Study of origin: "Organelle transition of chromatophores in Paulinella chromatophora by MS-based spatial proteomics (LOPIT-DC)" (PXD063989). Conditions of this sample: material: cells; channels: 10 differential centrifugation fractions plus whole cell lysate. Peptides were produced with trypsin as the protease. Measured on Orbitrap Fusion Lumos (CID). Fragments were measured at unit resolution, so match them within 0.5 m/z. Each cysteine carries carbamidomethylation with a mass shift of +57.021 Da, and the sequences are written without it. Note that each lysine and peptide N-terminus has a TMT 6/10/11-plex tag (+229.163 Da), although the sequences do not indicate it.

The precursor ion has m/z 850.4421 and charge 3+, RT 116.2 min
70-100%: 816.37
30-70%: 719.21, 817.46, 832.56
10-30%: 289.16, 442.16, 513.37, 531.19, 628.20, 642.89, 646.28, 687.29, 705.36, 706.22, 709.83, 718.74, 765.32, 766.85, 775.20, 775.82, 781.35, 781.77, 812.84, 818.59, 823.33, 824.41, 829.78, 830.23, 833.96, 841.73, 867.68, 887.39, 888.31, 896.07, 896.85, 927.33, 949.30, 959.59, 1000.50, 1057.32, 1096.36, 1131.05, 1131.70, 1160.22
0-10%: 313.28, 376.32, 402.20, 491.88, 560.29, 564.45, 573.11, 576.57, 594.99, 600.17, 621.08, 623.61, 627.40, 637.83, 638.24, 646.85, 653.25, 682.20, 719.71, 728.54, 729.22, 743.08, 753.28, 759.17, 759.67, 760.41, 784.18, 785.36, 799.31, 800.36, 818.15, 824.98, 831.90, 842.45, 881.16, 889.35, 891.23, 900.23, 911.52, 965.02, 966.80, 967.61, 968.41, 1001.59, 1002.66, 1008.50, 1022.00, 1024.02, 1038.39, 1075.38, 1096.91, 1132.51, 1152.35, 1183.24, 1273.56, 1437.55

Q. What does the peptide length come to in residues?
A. 22 residues.

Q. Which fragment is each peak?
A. 289.16 is y2 | 402.20 is y3 | 531.19 is y4 | 646.28 is y5 | 759.17 is y6 | 816.37 is y7 | 887.39 is y8 | 1000.50 is y9 | 911.52 is y16++ | 442.16 is b2 | 513.37 is b3 | 627.40 is b5 | 728.54 is b6 | 785.36 is b7 | 1273.56 is b11 | 719.21 is b12++ | 775.82 is b13++ | 831.90 is b14++ | 867.68 is b15++ | 896.07 is b16++ | 1131.05 is b20++ | 799.31 is y7-NH3 | 709.83 is b12-H2O++ | 628.20 is y5-H2O or b11-H2O++ | 817.46 is y7 13C | 1001.59 is y9 13C

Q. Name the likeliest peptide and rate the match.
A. LVAGGTGPM[Oxidation]DEYLLAGLDEINR 99%

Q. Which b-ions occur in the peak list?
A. b2, b3, b5, b6, b7, b11, b12, b13, b14, b15, b16 and b20.

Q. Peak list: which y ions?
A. y2, y3, y4, y5, y6, y7, y8, y9 and y16.